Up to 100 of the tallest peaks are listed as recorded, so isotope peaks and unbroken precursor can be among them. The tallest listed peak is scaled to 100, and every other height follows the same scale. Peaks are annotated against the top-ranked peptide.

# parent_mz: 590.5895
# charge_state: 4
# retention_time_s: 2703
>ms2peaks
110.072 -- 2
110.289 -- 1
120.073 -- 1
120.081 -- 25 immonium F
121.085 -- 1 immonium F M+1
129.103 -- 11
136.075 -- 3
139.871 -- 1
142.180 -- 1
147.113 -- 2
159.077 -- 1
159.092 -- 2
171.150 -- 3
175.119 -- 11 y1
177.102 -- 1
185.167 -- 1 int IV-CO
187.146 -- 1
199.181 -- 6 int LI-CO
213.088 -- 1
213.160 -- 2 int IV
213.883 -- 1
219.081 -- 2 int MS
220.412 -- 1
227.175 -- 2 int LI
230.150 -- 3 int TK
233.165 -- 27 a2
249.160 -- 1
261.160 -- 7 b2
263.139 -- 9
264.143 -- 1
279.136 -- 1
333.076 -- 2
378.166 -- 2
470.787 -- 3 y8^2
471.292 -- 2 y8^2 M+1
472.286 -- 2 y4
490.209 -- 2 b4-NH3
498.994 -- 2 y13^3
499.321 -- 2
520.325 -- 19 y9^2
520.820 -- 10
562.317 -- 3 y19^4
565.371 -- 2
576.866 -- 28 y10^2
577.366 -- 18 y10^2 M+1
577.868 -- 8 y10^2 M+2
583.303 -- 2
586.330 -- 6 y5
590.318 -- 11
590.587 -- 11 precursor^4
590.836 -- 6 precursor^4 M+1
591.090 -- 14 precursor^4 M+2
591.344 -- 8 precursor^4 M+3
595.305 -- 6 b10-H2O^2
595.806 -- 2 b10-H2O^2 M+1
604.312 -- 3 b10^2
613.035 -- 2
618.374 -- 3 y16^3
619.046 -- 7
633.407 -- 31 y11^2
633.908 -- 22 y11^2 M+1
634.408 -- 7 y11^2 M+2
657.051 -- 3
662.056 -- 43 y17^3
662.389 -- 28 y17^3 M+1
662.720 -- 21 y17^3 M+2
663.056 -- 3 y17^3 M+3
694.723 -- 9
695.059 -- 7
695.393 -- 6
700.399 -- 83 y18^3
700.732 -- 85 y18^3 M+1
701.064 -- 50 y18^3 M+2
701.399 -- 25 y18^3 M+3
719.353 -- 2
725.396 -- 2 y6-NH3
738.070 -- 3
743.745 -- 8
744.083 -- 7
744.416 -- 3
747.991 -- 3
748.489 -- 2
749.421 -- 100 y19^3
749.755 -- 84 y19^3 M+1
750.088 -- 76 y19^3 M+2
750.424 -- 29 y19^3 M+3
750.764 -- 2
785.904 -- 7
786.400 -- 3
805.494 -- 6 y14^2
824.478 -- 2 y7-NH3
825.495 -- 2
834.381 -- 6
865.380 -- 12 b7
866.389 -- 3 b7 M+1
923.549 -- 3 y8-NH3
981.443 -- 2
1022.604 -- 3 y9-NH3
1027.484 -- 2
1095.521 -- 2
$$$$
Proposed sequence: IFN[Deamidated]MSRDTKLIVVVRNPVTR (prob. 0.99)
PTMs: deamidation on N3
Elemental formula: C104H179N31O29S
Calculated monoisotopic mass: 2358.3206 Da
Precursor error: +3.5 ppm
Measured neutral mass: 2358.329 Da
Stretches of unproven order: S5-R6, T8-K9, V13-R15, P17-T19

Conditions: Sample: Homo sapiens. The proteins had been digested by trypsin. Fragmentation by HCD.